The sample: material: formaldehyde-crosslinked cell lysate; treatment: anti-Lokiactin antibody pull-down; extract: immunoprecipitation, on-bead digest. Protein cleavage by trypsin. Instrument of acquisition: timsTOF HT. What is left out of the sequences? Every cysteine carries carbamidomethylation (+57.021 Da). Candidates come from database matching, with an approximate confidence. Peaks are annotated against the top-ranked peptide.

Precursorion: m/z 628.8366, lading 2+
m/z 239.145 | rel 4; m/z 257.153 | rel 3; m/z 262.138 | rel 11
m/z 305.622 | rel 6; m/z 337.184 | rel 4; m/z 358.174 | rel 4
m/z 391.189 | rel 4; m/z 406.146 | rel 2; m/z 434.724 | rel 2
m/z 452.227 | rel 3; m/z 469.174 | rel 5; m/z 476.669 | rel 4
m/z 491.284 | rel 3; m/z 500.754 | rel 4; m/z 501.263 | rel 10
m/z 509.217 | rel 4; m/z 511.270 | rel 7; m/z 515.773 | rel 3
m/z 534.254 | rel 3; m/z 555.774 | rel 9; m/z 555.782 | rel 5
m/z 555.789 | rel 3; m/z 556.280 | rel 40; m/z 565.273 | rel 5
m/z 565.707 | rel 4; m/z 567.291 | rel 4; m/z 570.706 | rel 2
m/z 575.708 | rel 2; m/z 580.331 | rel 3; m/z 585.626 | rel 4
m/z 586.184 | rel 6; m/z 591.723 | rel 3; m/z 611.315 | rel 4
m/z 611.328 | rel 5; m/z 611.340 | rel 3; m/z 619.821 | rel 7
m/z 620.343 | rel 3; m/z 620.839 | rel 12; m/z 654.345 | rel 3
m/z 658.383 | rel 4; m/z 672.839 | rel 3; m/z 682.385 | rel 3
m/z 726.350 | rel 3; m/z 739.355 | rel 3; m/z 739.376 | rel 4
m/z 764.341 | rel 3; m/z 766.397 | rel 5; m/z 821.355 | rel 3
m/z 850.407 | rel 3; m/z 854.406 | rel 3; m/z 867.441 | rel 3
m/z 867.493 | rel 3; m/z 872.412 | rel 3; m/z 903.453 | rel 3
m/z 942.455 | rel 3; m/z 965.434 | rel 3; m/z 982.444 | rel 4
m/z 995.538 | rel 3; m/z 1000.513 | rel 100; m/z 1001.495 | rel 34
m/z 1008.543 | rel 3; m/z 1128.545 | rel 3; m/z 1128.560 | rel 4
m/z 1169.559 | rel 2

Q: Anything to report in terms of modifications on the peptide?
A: None to report.

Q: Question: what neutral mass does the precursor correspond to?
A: Result 1255.659 Da; calc: (m/z − 1.00728) × 2.

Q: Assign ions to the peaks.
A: {"y2": 262.138, "b3-NH3": 337.184, "y3": 391.189, "y7++": 452.227, "y8++": 500.754, "b9++": 555.782, "y9-NH3++": 556.280, "parent-H2O++": 619.821, "b5": 654.345, "int PHYIVE": 739.376, "y6": 766.397, "y7": 903.453, "b8": 995.538, "y8": 1000.513, "y9": 1128.560}

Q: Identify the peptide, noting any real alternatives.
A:
  KQPHYIVEDK | firm, 99%

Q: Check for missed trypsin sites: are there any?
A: Yes; the enzyme missed 1, after K1.

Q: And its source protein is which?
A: 4Fe-4S ferredoxin-type domain-containing protein (NEF87_001208, A0ABY6HN34), residues 614 to 623.

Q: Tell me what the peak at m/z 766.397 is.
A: m/z 766.397 represents y6, namely the last 6 residues (YIVEDK), charge 1+.

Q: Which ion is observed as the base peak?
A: At m/z 1000.513: y8, corresponding to the last 8 residues (PHYIVEDK), charge 1+.